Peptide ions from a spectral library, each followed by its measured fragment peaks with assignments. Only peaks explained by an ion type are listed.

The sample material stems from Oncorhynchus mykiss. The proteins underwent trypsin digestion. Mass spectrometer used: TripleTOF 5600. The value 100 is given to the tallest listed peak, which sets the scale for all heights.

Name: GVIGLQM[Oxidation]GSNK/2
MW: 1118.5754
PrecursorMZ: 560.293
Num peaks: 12
243.147 5 y2-H2O
327.203 7 b4
405.213 12 y4
482.244 14 y9++
488.243 9 y5-CH4SO
552.251 14 y5
680.304 14 y6
793.401 7 y7
833.389 12 y8-NH3
850.407 100 y8
963.480 17 y9
973.477 5 b10
ID confidence: confident, 99%

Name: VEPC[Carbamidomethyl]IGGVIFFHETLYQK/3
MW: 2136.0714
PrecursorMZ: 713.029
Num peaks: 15
201.124 51 a2
258.144 20 y2-NH3
371.176 38 internal PC[Carbamidomethyl]I
438.238 34 y3
584.283 25 internal PC[Carbamidomethyl]IGGV
652.355 60 y5
781.395 54 y6
906.470 42 y15++
918.469 67 y7
1065.543 32 y8
1212.600 57 y9
1325.682 30 y10
1538.797 29 y13
1651.870 29 y14
1908.968 100 y16
ID confidence: confident, 99%

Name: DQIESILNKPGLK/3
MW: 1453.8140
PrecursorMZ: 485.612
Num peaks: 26
215.141 15 internal IE-CO
216.098 6 a2
227.068 19 b2-NH3
243.134 11 internal IE
244.095 56 b2
260.198 4 y2
268.167 8 internal PGL
312.158 21 internal IES-H2O
317.219 7 y3
330.166 20 internal IES
357.174 3 b3
385.255 6 y7++
414.271 100 y4
441.792 3 y8++
540.828 5 y10-H2O++
542.366 20 y5
556.234 6 b5-NH3
606.364 11 y11++
639.386 6 y6-NH3
656.412 56 y6
669.302 2 b6-NH3
752.466 5 y7-NH3
769.488 40 y7
952.575 2 y9-NH3
969.621 16 y9
1098.667 3 y10
ID confidence: confident, 99%